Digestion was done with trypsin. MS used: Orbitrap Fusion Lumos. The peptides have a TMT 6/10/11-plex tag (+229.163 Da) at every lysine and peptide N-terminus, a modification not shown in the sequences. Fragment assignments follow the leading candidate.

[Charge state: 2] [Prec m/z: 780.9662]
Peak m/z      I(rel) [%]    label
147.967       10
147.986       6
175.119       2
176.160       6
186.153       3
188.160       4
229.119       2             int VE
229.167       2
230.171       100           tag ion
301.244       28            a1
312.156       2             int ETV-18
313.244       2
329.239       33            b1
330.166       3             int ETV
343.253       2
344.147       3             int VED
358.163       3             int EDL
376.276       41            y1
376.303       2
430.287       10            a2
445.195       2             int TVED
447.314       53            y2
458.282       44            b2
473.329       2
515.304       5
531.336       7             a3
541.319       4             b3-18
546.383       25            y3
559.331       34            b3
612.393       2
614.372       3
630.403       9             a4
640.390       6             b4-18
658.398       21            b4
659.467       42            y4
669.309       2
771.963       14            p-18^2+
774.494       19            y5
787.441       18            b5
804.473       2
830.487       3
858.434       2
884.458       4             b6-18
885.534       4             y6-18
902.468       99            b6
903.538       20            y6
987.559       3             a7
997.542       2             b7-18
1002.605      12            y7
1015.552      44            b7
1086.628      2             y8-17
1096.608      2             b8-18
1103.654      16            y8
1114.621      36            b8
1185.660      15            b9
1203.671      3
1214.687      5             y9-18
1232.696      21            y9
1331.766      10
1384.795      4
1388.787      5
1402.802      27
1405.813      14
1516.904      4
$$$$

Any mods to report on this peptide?
Nope.

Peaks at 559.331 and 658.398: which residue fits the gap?
The distance between the peaks is 99.067, which fits the residue mass of valine (V), 99.068.

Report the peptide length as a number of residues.
10 amino acid residues.

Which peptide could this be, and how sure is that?
VETVEDLVAK
Posterior probability: 99%
Runners-up: none in contention

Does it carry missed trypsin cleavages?
Zero.